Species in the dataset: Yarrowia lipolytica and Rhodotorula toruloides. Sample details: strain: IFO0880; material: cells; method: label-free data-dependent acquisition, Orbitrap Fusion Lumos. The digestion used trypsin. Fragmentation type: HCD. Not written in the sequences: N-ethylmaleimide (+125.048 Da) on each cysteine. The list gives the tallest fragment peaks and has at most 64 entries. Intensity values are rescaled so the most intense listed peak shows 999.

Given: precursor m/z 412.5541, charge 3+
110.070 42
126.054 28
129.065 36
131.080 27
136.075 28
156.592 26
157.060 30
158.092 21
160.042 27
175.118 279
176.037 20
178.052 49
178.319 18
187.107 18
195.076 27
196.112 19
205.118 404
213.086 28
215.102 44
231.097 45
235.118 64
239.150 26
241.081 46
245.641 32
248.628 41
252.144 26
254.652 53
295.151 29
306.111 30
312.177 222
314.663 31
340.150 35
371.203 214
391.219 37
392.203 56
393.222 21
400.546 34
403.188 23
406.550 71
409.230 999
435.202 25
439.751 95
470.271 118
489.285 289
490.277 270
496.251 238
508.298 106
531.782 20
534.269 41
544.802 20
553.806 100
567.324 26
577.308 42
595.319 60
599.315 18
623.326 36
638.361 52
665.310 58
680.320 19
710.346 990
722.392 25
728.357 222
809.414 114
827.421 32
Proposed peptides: {"EEVRVDVPHR": "99%"}
PTMs: none; Formula: C52H86N18O17; Monoisotopic mass: 1234.6418 Da; Precursor mass error: -1.1 ppm; Share of listed intensity explained: 82%; Backbone bonds with an ion: 9 of 9; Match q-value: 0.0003; Order not fixed by the main ion series: none
Assigned peaks: imm H 110.070; y_2++ 156.592; y_1-NH3 158.092; y_1 175.118; int. VD-CO 187.107; y_3++ 205.118; int. VD 215.102; a_2 231.097; int. PH 235.118; b_2-H2O 241.081; b_4-H2O++ 248.628; y_4++ 254.652; y_2-NH3 295.151; y_2 312.177; b_3-H2O 340.150; int. RVD 371.203; y_3-H2O 391.219; y_3-NH3 392.203; prec-H2O+++ 406.550; y_3 409.230; y_7++ 439.751; int. VRVD 470.271; y_8++ 489.285; b_4-H2O 496.251; y_4 508.298; y_9-H2O++ 544.802; y_9++ 553.806; b_5-H2O 595.319; y_5 623.326; b_6-H2O 710.346; y_6 722.392; b_6 728.357; b_7-H2O 809.414; b_7 827.421